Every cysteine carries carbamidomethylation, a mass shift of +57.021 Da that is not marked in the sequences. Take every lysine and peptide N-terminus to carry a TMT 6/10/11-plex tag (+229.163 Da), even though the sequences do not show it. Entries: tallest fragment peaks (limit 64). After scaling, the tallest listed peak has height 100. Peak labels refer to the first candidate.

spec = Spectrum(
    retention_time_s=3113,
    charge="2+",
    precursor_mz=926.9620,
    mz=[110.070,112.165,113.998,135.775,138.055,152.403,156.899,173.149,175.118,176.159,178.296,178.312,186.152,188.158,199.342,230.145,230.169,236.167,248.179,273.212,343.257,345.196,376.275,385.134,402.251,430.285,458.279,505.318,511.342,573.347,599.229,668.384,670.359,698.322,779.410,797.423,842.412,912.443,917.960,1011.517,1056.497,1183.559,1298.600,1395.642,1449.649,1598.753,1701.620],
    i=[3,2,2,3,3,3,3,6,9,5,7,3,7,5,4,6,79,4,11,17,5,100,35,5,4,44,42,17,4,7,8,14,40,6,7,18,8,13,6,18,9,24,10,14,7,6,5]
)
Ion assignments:
y1 +K 376.275
y2 +E 505.318
y3 +Y 668.384
y4 +E 797.423
y5 +D 912.443
y6 +V 1011.517
y8 +GD 1183.559
y9 +N(deam) 1298.600
y10 +P 1395.642
y10^2+ 698.322
b1 +D 345.196
b2 +L 458.279
b4 +PN(deam) 670.359
b6 +GD 842.412
b8 +VD 1056.497
y4-18 779.410
a2 430.285
precursor-18^2+ 917.960
int. PN(deam)GD 385.134
int. PN(deam)GDVD 599.229
cleaved tag 230.169
Best hit: DLPN(deam)GDVDEYEK (0.99)
Modified residues: deamidation on N4 | Mass error: -2.7 ppm | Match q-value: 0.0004 | Measured neutral mass: 1851.909 Da | Residues the ladder does not order: G5-D6

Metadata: The study covers Homo sapiens and Mus musculus. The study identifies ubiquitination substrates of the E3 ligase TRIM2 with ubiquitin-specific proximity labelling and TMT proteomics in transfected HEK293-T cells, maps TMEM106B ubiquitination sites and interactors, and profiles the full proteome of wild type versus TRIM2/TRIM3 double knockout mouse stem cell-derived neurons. Sample details: method: TMT isobaric labelling, high pH reversed-phase fractionation, nanoLC-MS/MS DDA; fraction: fraction 3. Peptides were generated by digestion with trypsin. MS2 fragmentation method: HCD.